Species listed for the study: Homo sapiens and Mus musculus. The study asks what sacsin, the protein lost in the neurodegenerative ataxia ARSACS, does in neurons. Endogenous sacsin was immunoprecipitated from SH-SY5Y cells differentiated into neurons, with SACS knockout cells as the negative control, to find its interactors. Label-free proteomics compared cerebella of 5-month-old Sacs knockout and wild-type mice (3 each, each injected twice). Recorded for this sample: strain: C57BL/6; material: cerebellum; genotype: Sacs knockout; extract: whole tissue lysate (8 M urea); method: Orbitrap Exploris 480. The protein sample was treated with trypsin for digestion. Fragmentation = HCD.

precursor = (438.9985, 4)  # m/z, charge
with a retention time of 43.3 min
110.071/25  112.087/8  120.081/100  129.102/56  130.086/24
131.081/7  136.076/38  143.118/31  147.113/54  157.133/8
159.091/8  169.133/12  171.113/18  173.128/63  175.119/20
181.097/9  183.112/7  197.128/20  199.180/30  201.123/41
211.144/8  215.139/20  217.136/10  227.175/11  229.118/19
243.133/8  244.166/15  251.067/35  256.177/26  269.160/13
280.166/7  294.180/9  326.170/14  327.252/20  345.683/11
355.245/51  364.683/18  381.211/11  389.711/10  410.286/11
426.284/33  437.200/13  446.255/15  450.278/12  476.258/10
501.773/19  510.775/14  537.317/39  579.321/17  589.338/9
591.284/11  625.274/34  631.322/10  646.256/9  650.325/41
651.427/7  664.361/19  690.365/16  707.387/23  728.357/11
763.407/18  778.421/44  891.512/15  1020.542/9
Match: RVVAE[Dehydrated]PVELAQEFRK
Confidence: fairly high
Competing matches: -
Modified residues: dehydration on E5
Bond coverage: 11 of 14
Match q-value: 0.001
Precursor neutral mass: 1751.965 Da
Residues the ladder does not order: R1-V2, P6-V7, F13-R14
Fragment matches: 147.113 y1+; 450.278 y3+; 579.321 y4+; 707.387 y5+; 778.421 y6+; 389.711 y6++; 891.512 y7+; 446.255 y7++; 1020.542 y8+; 510.775 y8++; 664.361 y11++; 256.177 b2+; 355.245 b3+; 426.284 b4+; 537.317 b5+; 269.160 b5++; 129.102 y1-H2O+; 130.086 y1-NH3+; 690.365 y5-NH3+; 345.683 y5-NH3++; 501.773 y8-H2O++; 120.081 b2-NH3++; 327.252 a3+; 143.118 int. VA-CO; 169.133 int. PV-CO; 171.113 int. VA; 197.128 int. PV; 201.123 int. VE-CO; 215.139 int. EL-CO; 229.118 int. VE; 243.133 int. EL; 326.170 int. PVE; 381.211 int. VVAE[Dehydrated]; 437.200 int. E[Dehydrated]PVE; 112.087 imm R-NH3